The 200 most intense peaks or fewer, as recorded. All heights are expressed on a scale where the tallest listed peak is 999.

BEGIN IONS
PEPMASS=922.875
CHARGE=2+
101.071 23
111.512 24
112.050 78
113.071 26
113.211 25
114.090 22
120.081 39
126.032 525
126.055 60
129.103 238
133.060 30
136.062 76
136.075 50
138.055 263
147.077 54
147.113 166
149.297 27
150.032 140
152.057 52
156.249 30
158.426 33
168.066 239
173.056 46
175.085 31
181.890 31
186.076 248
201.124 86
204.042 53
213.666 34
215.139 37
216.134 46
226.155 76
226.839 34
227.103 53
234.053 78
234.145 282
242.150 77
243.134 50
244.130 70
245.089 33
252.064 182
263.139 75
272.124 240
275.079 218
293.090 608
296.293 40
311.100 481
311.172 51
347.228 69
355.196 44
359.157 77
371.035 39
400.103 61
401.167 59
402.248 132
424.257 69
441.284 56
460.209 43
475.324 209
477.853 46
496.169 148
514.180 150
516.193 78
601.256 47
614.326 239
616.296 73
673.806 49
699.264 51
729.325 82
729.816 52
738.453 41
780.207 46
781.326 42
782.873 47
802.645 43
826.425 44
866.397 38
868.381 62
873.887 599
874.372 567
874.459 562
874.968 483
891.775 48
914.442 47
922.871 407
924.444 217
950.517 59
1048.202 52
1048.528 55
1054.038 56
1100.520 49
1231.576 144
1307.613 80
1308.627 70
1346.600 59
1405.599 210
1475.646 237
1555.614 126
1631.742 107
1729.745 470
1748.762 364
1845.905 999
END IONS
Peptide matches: {"DGVEDNS[Phospho]DDDLDKLSK": "99%"}
PTMs: phosphorylation on S7
Molecular formula: C70H114N19O37P
Calculated mass: 1843.7361 Da
Bonds covered: 8 of 15
Protein: PIH1D1/2/3 CS-like domain-containing protein (A0A913X2W3)
Residues: 19-34
Measured neutral mass: 1843.735 Da
Stretches of unproven order: D1-G2, N6-D12
Fragment matches:
129.103: y1-H2O
147.113: y1
173.056: b2
216.134: y2-H2O
234.145: y2
244.130: a3
272.124: b3
347.228: y3
401.167: b4
475.324: y4
516.193: b5
616.296: y11-H3PO4++
673.806: y12-H3PO4++
699.264: b7-H3PO4
780.207: b7-NH3
873.887: prec-H3PO4++
922.871: prec++
1231.576: y11-H3PO4
1346.600: y12-H3PO4
1475.646: y13-H3PO4
1555.614: y13-H2O
1631.742: y15-H3PO4

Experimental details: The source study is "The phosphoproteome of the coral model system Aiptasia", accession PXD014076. The biological source of the sample is Exaiptasia diaphana. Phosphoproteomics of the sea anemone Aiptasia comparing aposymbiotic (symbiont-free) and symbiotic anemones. Experimental condition: material: whole anemones; extract: TiO2 phosphopeptide enrichment after high pH fractionation. The peptides come from proteins digested with trypsin. The peak lists were processed by MaxQuant, which moves fragments of known charge to their 1+ m/z.